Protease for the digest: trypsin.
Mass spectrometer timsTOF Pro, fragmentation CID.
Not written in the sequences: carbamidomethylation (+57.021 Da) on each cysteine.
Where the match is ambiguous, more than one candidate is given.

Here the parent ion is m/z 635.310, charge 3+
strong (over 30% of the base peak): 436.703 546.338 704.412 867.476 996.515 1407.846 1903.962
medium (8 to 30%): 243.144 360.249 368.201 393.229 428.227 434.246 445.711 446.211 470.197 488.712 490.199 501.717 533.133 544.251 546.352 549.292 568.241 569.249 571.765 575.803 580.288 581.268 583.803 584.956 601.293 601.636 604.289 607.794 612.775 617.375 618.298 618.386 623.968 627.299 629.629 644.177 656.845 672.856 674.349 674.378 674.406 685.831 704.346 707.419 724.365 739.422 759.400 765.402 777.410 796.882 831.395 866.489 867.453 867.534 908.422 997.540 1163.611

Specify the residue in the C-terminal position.
R, arginine.

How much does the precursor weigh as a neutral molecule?
That works out to 1902.908 Da: (m/z − 1.00728) × 3.

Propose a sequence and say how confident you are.
  NKANDYTTEYSASVKGR, 0.99

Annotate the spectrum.
546.338 y5 | 617.375 y6 | 704.412 y7 | 867.476 y8 | 434.246 y8^2 | 996.515 y9 | 549.292 y10^2 | 831.395 y15^2 | 243.144 b2 | 428.227 b4 | 908.422 b8 | 445.711 b8-H2O^2 | 629.629 parent-NH3^3

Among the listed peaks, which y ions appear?
y5, y6, y7, y8, y9, y10 and y15.

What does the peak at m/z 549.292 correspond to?
At m/z 549.292 the ion is y10^2, which denotes the last 10 residues (TEYSASVKGR), charge 2+.